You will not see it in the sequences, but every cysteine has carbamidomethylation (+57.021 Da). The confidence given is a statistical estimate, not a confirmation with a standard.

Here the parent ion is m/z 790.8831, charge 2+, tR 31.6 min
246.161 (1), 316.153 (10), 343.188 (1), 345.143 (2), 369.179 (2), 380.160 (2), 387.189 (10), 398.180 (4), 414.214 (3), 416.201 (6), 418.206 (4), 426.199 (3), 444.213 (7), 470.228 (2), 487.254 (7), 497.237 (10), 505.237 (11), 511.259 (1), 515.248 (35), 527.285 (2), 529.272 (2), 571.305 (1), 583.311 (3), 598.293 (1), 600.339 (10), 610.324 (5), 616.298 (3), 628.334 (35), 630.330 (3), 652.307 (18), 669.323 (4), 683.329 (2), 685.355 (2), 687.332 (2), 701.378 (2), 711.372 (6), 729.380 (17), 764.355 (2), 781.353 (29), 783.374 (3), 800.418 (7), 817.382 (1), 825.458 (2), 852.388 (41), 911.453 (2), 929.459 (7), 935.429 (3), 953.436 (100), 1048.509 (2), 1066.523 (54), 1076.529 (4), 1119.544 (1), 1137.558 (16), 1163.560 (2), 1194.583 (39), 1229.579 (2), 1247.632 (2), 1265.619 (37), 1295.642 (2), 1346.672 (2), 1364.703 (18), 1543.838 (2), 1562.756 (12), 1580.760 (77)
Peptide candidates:
1. TDVAGAITAEFSGDAR [0.99]
Modified residues: none; Chemical formula: C66H105N19O26; Error: +2.4 ppm; Observed mass: 1579.752 Da; Order not shown by the fragments: T1-V3, G13-R16
Marked peaks:
- 418.206: y4+
- 505.237: y5+
- 652.307: y6+
- 781.353: y7+
- 852.388: y8+
- 953.436: y9+
- 1066.523: y10+
- 1137.558: y11+
- 1194.583: y12+
- 1265.619: y13+
- 316.153: b3+
- 387.189: b4+
- 444.213: b5+
- 515.248: b6+
- 628.334: b7+
- 729.380: b8+
- 800.418: b9+
- 929.459: b10+
- 1076.529: b11+
- 1163.560: b12+
- 935.429: y9-H2O+
- 1048.509: y10-H2O+
- 1119.544: y11-H2O+
- 1346.672: y14-H2O+
- 369.179: b4-H2O+
- 426.199: b5-H2O+
- 497.237: b6-H2O+
- 610.324: b7-H2O+
- 711.372: b8-H2O+
- 911.453: b10-H2O+
- 487.254: a6+
- 600.339: a7+
- 1580.760: precursor+

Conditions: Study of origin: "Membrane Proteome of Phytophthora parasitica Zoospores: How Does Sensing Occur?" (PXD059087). Taxonomy: Phytophthora nicotianae. Experimental condition: material: zoospore flagella membrane fraction; time: zoospore stage; medium: V8 liquid medium, then 2% water agar for 7 days, zoospores released in water; extract: membrane-enriched (Mem-PER), SDS-PAGE gel band in-gel tryptic digest. The proteins had been digested by trypsin. Measurements were performed with timsTOF Pro as the instrument.